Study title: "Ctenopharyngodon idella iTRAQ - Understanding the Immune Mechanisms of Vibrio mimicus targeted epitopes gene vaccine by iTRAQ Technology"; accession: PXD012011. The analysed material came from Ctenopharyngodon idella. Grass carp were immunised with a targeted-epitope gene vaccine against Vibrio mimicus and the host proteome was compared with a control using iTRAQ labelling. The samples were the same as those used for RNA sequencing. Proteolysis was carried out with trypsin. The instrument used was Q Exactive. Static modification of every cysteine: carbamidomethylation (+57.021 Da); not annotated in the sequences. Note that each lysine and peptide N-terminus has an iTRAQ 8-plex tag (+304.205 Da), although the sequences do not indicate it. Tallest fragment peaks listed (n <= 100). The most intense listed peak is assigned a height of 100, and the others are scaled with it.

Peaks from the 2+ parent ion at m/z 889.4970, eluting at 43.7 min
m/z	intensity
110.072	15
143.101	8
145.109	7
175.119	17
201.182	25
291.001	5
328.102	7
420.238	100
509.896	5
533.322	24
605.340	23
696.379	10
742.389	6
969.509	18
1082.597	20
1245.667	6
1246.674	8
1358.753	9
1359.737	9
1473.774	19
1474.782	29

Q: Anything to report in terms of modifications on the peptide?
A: No modification to report.

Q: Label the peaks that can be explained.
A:
- 175.119: y1
- 605.340: y5
- 742.389: y6
- 969.509: y9
- 1082.597: y10
- 1245.667: y11
- 1358.753: y12
- 420.238: b1
- 533.322: b2
- 696.379: b3
- 110.072: imm. H
- 1246.674: y11 M+1

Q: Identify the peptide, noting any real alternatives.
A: DIYLGGLHPYGLR (almost certain, 99%)

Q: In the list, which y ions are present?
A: y1, y5, y6, y9, y10, y11 and y12.

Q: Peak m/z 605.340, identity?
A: Ion y5 is the peak at m/z 605.340: the last 5 residues (PYGLR), charge 1+.

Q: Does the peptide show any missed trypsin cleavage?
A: Zero missed sites.

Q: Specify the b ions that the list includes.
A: b1, b2 and b3.